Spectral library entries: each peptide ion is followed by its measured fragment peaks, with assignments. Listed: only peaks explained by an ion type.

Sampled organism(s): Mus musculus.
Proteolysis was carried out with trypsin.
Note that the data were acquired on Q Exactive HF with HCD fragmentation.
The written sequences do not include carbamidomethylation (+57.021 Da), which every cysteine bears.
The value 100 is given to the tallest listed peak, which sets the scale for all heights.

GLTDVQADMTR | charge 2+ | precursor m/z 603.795
143.118 100 a_2
158.093 12 y_1-NH3
159.077 20 int AD-CO
171.113 42 b_2
175.119 46 y_1
187.071 9 int AD
189.087 8 int TD-CO
199.072 12 int TD-H2O
217.082 30 int TD
228.135 12 int VQ
254.150 9 b_3-H2O
259.141 13 y_2-NH3
272.161 11 b_3
276.167 11 y_2
369.177 11 b_4-H2O
387.187 9 b_4
407.208 73 y_3
522.235 29 y_4
593.272 68 y_5
703.320 14 y_6-H2O
704.303 22 y_6-NH3
721.331 88 y_6
820.400 58 y_7
935.426 46 y_8
1036.474 27 y_9
Confidence: 0.99

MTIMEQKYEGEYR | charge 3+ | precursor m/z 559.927
136.076 28 imm(Y)
158.093 8 y_1-NH3
175.119 26 y_1
187.072 5 int EG
187.144 53 int TI-CO
197.129 6 int TI-H2O
205.101 28 a_2
215.085 25 b_2-H2O
215.139 20 int TI
217.137 25 int IM-CO
233.096 36 b_2
240.098 10 int EQ-H2O
245.132 9 int IM
258.109 11 int EQ
261.091 22 int ME
265.119 5 int YE-CO
293.114 5 int YE
321.156 13 y_2-NH3
328.169 14 b_3-H2O
338.183 64 y_2
346.180 5 b_3
389.150 10 int MEQ
524.248 53 y_4
527.753 9 y_8-H2O²⁺
528.244 6 y_8-NH3²⁺
592.275 5 y_9-H2O²⁺
635.280 8 y_5-H2O
653.290 45 y_5
666.799 4 y_10²⁺
816.354 100 y_6
944.448 50 y_7
1054.496 4 y_8-H2O
1055.483 10 y_8-NH3
1072.508 19 y_8
1201.551 22 y_9
1332.591 13 y_10
Confidence: 0.99

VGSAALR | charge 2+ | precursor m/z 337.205
112.087 13 imm(R-NH3)
129.103 91 a_2
157.098 13 b_2
157.109 8 y_1-H2O
158.093 32 y_1-NH3
175.119 100 y_1
198.088 12 int GSA-H2O
216.098 5 int GSA
226.119 10 b_3-H2O
271.177 11 y_2-NH3
287.136 11 int GSAA
288.203 9 y_2
359.240 16 y_3
430.278 9 y_4
517.310 25 y_5
556.322 15 y_6-H2O
574.332 77 y_6
Confidence: 0.99

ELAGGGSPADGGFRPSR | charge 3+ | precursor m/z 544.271
120.081 10 imm(F)
129.066 15 int AG
141.102 11 int PA-CO
157.097 6 int SP-CO
157.134 12 int LA-CO
158.093 6 y_1-NH3
169.097 9 int PA
172.072 5 int GGG
175.119 36 y_1
185.092 5 int SP
185.128 6 int LA
215.139 100 a_2
225.124 13 b_2-H2O
243.134 20 b_2
284.124 14 int PAD
296.161 9 b_3-H2O
353.182 5 b_4-H2O
359.204 24 y_3
388.712 64 y_7²⁺
481.744 6 y_9²⁺
498.278 5 y_4-NH3
530.271 23 y_10²⁺
602.299 6 y_12²⁺
630.808 6 y_13²⁺
659.319 16 y_14²⁺
694.838 11 y_15²⁺
695.338 14 y_15²⁺ iso1
759.387 7 y_7-NH3
776.417 12 y_7
874.417 11 y_8-NH3
945.457 9 y_9-NH3
1042.503 8 y_10-NH3
1043.512 8 y_10-NH3 iso1
Confidence: 0.99

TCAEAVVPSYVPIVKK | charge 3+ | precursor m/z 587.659
129.103 100 y_1-H2O
130.087 22 y_1-NH3
136.076 61 imm(Y)
147.113 32 y_1
262.086 12 b_2
275.208 12 y_2
533.204 15 b_5
584.414 61 y_5
632.272 12 b_6
683.483 10 y_6
1030.629 20 y_9
Confidence: 0.99

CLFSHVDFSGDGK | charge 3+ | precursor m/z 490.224
110.072 39 imm(H)
120.081 57 imm(F)
129.103 100 y_1-H2O
130.087 33 y_1-NH3
133.043 11 a_1
147.113 55 y_1
186.124 7 y_2-H2O
204.135 15 y_2
246.128 26 a_2
274.122 6 b_2
372.167 5 int FSH
376.183 5 y_4
463.216 6 y_5
610.284 4 y_6
725.311 6 y_7
824.379 7 y_8
Confidence: 0.99